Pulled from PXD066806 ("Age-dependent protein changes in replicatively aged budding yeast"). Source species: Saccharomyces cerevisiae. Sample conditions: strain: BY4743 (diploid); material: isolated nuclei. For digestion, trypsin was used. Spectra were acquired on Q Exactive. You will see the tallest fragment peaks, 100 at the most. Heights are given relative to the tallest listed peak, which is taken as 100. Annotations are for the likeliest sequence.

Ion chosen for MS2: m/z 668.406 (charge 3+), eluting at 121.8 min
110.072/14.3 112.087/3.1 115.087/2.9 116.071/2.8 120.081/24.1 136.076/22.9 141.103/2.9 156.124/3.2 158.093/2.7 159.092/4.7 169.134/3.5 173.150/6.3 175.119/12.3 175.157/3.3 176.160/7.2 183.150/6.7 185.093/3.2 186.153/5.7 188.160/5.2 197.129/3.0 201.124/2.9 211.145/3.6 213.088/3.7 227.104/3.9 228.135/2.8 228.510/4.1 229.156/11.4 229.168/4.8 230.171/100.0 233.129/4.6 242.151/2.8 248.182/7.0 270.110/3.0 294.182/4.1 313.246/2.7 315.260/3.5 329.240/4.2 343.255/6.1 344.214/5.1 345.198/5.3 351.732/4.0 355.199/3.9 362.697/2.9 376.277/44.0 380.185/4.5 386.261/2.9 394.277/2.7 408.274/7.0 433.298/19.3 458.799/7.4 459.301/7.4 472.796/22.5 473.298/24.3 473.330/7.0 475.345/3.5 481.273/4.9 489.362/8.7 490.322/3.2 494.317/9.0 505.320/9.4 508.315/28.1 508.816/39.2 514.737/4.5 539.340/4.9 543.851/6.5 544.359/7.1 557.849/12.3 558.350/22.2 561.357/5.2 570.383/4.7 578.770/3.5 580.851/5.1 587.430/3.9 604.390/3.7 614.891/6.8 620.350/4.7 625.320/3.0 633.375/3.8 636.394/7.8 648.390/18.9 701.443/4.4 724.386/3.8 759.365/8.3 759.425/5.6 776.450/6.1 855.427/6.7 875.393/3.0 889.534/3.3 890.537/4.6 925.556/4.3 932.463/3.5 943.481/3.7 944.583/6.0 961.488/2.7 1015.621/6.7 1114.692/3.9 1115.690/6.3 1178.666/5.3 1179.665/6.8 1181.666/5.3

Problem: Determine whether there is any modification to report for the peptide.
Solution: Yes, it is modified: a TMT 6/10/11-plex tag on the N-terminus, a TMT 6/10/11-plex tag on K1 and a TMT 6/10/11-plex tag on K12.

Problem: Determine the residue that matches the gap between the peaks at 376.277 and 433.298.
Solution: It works out to 57.021, which fits glycine (G) (residue mass 57.021).

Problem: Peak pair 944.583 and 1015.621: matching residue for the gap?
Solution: The spacing comes out at 71.038. That corresponds to alanine (A), residue mass 71.037.

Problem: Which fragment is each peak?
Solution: 376.277 y1 | 433.298 y2 | 561.357 y3 | 648.390 y4 | 776.450 y5 | 889.534 y6 | 587.430 b1 | 408.274 b3²⁺ | 944.583 b4 | 472.796 b4²⁺ | 1015.621 b5 | 508.315 b5²⁺ | 1114.692 b6 | 557.849 b6²⁺ | 759.425 y5-NH3 | 230.171 whole tag | 473.298 b4²⁺ isotope

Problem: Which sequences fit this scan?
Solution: [TMT6plex]-K[TMT6plex]VEEAVLQSQGK[TMT6plex] (prob. 99%)